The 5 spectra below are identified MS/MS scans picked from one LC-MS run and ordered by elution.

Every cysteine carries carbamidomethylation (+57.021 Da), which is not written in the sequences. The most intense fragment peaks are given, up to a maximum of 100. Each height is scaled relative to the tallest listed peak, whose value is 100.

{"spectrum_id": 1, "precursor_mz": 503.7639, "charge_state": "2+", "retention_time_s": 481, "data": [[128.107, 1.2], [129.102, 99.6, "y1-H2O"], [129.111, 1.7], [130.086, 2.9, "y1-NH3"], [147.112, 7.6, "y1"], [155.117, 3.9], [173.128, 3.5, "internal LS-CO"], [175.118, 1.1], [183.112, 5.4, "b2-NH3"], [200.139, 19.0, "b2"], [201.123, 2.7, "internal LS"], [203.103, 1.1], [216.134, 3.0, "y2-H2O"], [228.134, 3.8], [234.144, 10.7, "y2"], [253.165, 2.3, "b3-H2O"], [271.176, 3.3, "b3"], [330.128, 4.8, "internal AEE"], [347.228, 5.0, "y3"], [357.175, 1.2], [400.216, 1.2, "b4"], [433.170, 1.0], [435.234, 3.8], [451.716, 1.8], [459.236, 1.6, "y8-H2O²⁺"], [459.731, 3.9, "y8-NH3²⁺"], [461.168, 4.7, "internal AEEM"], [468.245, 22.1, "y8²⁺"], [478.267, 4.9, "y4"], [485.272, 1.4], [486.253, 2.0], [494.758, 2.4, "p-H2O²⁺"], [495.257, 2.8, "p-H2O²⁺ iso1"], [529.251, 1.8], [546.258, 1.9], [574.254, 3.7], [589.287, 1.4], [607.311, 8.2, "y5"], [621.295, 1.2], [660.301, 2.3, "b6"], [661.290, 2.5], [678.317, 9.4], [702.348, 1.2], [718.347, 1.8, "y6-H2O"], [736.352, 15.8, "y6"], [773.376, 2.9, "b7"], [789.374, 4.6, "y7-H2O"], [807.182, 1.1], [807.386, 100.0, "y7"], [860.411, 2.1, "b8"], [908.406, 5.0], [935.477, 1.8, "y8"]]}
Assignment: AKAEEMLSK
Certainty: high, 99%
Precursor error: -3.2 ppm | Explained intensity: 87% | Taxon: Homo sapiens

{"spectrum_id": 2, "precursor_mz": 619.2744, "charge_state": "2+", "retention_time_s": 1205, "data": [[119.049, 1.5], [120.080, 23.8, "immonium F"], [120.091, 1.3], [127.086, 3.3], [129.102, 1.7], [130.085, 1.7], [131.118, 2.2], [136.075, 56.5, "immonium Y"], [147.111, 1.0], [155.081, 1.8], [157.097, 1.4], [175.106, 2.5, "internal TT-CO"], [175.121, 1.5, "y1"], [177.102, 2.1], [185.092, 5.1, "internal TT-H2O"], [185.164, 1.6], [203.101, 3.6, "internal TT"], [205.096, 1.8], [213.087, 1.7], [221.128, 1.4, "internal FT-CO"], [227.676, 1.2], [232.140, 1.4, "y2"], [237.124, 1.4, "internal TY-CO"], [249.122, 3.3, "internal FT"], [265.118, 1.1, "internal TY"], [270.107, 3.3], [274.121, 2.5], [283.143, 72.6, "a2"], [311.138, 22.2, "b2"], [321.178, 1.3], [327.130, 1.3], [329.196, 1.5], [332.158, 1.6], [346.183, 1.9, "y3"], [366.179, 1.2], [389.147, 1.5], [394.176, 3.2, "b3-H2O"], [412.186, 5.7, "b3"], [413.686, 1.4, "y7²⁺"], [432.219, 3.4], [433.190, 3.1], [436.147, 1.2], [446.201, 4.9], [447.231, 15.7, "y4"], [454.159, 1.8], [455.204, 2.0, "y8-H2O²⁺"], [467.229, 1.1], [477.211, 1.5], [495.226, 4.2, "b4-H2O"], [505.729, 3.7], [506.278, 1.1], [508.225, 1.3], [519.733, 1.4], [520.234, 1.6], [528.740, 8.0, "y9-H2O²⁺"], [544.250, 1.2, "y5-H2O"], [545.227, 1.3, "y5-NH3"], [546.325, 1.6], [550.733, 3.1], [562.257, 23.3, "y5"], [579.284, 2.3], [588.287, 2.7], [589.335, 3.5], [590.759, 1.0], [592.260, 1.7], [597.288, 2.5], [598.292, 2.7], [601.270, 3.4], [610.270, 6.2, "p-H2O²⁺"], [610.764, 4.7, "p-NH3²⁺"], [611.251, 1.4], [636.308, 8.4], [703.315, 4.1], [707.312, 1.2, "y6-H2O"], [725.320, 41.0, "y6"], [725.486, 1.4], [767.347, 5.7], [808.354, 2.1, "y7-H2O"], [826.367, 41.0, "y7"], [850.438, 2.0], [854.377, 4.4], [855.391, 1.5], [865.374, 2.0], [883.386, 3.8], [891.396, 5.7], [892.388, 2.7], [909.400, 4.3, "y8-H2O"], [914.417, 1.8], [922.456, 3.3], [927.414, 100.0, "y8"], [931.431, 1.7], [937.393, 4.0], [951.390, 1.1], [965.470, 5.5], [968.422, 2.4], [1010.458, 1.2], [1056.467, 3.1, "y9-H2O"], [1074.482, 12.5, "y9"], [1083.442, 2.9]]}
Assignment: YFTTYDTNGR
Certainty: high, 99%
Precursor error: -5.5 ppm | Explained intensity: 75% | Taxon: Homo sapiens

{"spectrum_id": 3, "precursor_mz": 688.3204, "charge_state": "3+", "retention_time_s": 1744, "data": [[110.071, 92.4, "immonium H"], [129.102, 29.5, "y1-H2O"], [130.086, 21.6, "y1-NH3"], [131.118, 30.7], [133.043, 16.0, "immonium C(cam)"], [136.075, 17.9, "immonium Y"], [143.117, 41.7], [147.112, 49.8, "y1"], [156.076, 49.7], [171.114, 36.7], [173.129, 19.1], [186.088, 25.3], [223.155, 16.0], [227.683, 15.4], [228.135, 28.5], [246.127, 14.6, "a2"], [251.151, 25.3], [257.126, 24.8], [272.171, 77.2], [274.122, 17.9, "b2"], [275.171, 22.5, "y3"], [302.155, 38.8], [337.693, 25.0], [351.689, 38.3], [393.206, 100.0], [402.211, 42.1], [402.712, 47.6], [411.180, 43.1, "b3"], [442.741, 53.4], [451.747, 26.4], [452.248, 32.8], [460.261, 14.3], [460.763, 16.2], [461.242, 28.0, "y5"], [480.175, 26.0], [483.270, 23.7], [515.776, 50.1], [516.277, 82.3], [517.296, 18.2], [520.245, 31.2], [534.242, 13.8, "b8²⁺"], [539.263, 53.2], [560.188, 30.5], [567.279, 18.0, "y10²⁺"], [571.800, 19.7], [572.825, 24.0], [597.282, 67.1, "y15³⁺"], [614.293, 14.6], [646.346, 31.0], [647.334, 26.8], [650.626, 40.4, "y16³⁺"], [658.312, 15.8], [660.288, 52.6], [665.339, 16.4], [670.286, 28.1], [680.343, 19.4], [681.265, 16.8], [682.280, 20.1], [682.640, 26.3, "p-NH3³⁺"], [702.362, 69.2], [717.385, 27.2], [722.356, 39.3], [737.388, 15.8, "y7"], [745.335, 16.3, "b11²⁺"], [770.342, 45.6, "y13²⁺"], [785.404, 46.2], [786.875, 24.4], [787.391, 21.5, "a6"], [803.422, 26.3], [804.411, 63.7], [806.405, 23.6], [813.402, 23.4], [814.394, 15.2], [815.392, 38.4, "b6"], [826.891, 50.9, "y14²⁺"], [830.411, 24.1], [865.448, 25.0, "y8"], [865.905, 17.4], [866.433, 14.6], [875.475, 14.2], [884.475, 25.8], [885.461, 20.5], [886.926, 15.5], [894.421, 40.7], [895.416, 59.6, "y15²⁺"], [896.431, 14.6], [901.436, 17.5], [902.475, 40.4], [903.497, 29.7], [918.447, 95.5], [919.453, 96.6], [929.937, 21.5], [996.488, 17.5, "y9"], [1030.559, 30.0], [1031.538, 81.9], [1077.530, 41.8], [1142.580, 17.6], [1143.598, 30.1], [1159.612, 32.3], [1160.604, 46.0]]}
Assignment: LCHLYQDHMQYIGEGAK
Certainty: high, 99%
Precursor error: -0.3 ppm | Explained intensity: 24% | Taxon: Homo sapiens
Apparently also in the isolation window: HIHSQVTVQINSAEQEIK (3+), giving b2 251.151, y4 517.296, y5 646.346, y6 717.385, b7 803.422, y7 804.411, y9 1031.538

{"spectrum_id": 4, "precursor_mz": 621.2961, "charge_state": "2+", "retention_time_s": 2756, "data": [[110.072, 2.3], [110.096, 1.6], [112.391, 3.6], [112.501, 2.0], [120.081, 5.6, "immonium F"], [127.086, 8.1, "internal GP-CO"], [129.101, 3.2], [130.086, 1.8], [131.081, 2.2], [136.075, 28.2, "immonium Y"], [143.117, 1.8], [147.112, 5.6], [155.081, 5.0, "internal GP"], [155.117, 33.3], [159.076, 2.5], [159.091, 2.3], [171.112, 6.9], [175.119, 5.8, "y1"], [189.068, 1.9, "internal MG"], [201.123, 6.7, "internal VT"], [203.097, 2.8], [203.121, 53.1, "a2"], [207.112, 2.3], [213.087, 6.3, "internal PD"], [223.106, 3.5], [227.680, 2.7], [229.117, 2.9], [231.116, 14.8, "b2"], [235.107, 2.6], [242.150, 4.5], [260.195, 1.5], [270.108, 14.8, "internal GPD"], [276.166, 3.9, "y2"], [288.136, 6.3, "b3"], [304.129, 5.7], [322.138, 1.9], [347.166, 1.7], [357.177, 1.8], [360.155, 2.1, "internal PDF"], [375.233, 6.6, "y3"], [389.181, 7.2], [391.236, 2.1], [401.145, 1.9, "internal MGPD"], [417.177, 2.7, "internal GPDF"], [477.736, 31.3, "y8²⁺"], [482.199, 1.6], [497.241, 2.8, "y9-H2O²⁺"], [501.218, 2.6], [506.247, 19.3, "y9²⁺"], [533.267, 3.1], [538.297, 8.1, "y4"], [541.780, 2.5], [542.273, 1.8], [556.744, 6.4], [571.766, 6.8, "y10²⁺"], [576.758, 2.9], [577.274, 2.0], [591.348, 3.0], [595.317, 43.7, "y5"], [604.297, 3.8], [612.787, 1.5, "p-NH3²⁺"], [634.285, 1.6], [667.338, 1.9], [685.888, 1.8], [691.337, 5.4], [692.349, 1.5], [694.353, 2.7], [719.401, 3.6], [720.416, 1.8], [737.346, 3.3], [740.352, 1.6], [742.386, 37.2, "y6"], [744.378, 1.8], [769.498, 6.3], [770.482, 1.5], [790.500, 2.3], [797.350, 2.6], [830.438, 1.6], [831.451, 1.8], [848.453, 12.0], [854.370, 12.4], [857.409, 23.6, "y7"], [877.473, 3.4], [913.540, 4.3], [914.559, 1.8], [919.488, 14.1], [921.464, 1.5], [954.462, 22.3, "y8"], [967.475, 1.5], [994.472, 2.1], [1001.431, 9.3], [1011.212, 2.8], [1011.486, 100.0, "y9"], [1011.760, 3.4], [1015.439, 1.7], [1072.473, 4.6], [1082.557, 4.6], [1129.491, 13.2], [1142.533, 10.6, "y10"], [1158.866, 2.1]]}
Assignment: VMGPDFGYVTR
Certainty: fairly high, 90%
Precursor error: -10.8 ppm | Explained intensity: 63% | Taxon: Homo sapiens
Apparently also in the isolation window: ASYAEQLSMLK (2+), giving y1 147.112, b2 159.076, y2 260.195, b3 322.138, y3 391.236, y5 591.348, y7 848.453, y8 919.488, y9 1082.557

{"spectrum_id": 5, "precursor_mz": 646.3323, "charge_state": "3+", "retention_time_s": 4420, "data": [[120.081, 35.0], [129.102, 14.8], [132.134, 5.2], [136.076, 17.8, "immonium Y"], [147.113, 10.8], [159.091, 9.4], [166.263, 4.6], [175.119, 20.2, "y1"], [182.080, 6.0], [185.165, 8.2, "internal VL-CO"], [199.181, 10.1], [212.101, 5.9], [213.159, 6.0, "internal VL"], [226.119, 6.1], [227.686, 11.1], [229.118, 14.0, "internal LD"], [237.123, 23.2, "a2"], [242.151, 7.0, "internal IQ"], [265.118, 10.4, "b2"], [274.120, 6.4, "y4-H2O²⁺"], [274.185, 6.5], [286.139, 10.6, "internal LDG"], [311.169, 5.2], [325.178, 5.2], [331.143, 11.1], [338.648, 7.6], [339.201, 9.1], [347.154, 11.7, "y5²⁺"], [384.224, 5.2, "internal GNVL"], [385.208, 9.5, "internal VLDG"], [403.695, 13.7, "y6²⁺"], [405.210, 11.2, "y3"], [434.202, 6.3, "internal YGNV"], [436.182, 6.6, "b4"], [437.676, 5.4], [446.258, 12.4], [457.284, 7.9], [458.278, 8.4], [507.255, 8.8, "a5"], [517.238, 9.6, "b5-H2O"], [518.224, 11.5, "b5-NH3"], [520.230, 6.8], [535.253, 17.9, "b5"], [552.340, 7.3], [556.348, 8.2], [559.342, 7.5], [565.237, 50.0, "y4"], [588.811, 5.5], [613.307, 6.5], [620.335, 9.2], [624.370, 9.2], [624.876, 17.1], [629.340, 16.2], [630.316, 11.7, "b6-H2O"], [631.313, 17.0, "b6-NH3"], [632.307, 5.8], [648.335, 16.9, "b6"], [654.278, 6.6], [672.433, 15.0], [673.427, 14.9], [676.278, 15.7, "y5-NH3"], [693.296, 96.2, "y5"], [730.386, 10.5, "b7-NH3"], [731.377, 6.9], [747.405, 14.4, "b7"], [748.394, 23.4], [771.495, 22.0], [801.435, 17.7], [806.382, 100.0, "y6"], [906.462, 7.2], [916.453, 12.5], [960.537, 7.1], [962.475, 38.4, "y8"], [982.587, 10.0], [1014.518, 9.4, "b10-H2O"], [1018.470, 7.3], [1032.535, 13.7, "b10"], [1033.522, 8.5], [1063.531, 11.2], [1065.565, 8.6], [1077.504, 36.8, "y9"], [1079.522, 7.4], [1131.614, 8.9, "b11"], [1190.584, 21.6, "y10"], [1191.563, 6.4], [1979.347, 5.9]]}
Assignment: TYGNVLVLDGVIQCTER
Certainty: high, 99%
Precursor error: +1.4 ppm | Explained intensity: 58% | Taxon: Homo sapiens

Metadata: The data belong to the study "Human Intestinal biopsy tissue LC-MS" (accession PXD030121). The sample comes from Homo sapiens. Proteomic analysis of colon biopsy tissue from ulcerative colitis patients, comparing responders and non-responders to infliximab, and severe versus mild disease without infliximab history. The aim is to identify candidate drug targets and predictors of non-response to infliximab. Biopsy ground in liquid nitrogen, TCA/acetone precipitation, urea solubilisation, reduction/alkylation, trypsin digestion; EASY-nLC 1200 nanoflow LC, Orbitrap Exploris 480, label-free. Experimental condition: material: colon biopsy tissue; clinical group: severe ulcerative colitis; treatment: none (no infliximab history). Digestion was done with trypsin. The mass spectrometer used was Orbitrap Exploris 480, with HCD as the fragmentation method.